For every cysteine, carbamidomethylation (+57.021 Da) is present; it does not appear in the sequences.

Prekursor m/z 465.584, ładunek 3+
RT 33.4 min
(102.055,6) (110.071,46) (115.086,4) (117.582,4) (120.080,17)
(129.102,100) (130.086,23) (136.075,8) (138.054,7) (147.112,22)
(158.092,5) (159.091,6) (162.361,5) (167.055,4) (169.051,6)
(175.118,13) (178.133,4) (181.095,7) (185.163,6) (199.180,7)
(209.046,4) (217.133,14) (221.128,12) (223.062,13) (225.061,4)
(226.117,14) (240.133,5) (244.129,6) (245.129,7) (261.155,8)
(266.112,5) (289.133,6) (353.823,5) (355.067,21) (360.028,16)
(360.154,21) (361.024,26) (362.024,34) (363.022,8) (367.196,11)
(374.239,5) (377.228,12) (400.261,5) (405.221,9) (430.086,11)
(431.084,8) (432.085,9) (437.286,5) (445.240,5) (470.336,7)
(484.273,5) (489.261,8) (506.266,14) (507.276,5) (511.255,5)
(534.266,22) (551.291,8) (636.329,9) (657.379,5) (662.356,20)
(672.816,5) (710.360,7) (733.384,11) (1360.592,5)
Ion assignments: imm E 102.055, imm F 120.080, y1-H2O 129.102, y1-NH3 130.086, y1 147.112, y2-NH3 244.129, y2 261.155, int. PFD 360.154, y6++ 367.196, y3 374.239, a3 377.228, b3 405.221, y4 489.261, a4 506.266, b8++ 511.255, b4 534.266, y5 636.329, b5 662.356, y6 733.384
Interpretation: RTFEKPFDLNK, probability 99%
Monoisotopic mass: 1393.7354 Da | Share of listed intensity explained: 44% | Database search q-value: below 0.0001 | Taxon: Nitrospira moscoviensis | Precursor neutral mass: 1393.730 Da | Residues the ladder does not order: R1-F3

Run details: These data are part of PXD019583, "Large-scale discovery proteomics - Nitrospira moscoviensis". The sample was prepared from Nitrospira moscoviensis. The sample: run type: fraction series; strain: M-1; genome: NZ_CP011801.1; material: cells; medium: NOB mineral salts medium with nitrite; setting: membrane bioreactor, steady state; extract: soluble protein fraction, high pH reversed-phase fractionated; fraction: high pH fraction 6. Proteins were proteolysed with trypsin. Data were collected on Q Exactive.